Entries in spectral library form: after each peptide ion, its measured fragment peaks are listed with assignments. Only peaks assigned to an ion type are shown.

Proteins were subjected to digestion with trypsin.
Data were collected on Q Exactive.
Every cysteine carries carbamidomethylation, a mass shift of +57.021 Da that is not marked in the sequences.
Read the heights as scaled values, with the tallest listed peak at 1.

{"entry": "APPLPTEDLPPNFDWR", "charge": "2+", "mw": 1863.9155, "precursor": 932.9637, "masses": [141.102, 169.097, 175.119, 266.150, 308.197, 361.198, 379.234, 1044.528, 1159.553, 1486.698, 1696.831, 1793.884], "heights": [0.26, 0.37, 0.42, 0.50, 0.17, 0.72, 0.19, 0.53, 0.16, 1.00, 0.35, 0.38], "assignment": ["a2", "b2", "y1", "b3", "int PPL", "y2", "b4", "y8", "y9", "y12", "y14", "y15"]}
Estimated confidence: 99%